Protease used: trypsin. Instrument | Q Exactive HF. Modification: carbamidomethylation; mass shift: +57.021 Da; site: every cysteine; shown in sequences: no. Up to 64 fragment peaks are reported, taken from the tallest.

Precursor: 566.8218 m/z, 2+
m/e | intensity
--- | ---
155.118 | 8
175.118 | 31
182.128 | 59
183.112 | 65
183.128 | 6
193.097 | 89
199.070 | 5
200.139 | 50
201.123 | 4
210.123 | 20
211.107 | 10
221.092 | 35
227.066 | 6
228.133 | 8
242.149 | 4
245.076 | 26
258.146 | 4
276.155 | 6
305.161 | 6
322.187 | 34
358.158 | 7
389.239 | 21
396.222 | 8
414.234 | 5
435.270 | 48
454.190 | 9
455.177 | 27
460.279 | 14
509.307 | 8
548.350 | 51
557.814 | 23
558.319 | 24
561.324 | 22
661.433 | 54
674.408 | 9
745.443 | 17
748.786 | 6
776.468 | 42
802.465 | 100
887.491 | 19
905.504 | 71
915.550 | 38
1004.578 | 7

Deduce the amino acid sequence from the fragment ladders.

Precursor record: m/z 566.8218 | charge 2+ | neutral mass 1131.629 Da.

Reading the y ions from the C-terminus, with water plus a proton (19.018) as the start:
y1 175.118: +156.100 = R
y2 322.187: +147.069 = F
y3 435.270: +113.083 = L/I
y4 548.350: +113.080 = L/I
y5 661.433: +113.083 = L/I
y6 776.468: +115.035 = D
y7 905.504: +129.036 = E
y8 1004.578: +99.074 = V
Mass difference, last y ion to MH+: 128.06 = Q

We match the spectrum to QVEDIIIFR, calculated mass 1131.629 Da. The ladders do not distinguish L from I.

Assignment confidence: high, 99%
Assignments: y7 905.504; y5 661.433; y4 548.350; a2 200.139; y3 435.270; y6 776.468; y2 322.187; y1 175.118; b4-NH3 455.177; int. ED 245.076; prec-NH3++ 558.319; prec-H2O++ 557.814; b2-H2O 210.123; y7-H2O 887.491; b2-NH3 211.107; b4-H2O 454.190; b2 228.133; y8 1004.578; int. EDI 358.158; int. ED-H2O 227.066; y2-NH3 305.161